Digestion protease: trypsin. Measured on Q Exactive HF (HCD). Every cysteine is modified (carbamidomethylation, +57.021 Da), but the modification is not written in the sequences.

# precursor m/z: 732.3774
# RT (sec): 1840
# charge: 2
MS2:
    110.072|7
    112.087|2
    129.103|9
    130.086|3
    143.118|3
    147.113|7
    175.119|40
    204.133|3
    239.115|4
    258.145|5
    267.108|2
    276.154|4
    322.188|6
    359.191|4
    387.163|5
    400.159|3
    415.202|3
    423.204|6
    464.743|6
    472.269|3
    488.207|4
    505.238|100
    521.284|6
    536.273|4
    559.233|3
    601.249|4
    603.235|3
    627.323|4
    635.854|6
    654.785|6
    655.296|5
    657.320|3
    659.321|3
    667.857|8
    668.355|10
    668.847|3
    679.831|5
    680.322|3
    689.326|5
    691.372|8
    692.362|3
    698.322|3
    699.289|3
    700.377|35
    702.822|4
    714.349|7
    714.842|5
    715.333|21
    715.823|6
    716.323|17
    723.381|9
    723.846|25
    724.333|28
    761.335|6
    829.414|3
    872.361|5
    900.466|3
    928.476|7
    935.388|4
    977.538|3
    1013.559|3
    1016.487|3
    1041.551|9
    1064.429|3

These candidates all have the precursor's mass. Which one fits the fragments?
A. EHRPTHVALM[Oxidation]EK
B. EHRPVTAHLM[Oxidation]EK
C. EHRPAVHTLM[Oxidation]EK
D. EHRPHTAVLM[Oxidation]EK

EHRPHTAVLM[Oxidation]EK, choice D.

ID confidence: firm
Assignments:
ion	m/z
H immonium	110.07
R-NH3 immonium	112.09
y1-H2O	129.10
y1-NH3	130.09
y1	147.11
a2	239.12
y2-H2O	258.15
b2	267.11
y2	276.15
y3-CH4SO	359.19
b7 2+	415.20
b3	423.20
b8 2+	464.74
b9 2+	521.28
y4	536.27
y11-CH4SO 2+	635.85
b5	657.32
b11 2+	659.32
y11 2+	667.86
y11 2+ 13C	668.36
precursor-CH4SO 2+	700.38
precursor-H2O 2+	723.38
b7	829.41
b8	928.48
y9-CH4SO	977.54
a9	1013.56
b9	1041.55